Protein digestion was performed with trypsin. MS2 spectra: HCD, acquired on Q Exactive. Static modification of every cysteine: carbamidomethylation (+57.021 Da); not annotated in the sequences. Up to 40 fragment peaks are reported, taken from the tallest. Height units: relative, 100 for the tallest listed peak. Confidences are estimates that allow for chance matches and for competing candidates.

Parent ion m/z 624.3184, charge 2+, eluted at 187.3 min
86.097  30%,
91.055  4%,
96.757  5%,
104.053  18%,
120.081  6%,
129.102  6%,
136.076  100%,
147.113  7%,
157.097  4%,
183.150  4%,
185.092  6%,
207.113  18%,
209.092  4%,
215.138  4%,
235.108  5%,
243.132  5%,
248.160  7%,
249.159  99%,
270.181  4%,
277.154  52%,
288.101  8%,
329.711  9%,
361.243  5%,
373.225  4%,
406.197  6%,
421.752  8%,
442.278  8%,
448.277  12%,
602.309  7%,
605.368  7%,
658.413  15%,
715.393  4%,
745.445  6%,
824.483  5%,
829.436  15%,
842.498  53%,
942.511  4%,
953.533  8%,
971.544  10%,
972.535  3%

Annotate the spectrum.
- 442.28: y4
- 602.31: y5 +C
- 715.39: y6 +L
- 829.44: y7 +N
- 942.51: y8 +I
- 288.10: b3-18
- 86.10: imm L/I
- 104.05: imm M

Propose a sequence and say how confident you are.
#1 SSMINLCPIGR (prob. 0.99)
Likely also present: YLEPSPISLTK/2 at m/z 624.35, with y1 147.11, y2 248.16, b2 277.15, y3 361.24, b3 406.20, y4 448.28, y6 658.41, y7 745.45, y8 842.50, y9 971.54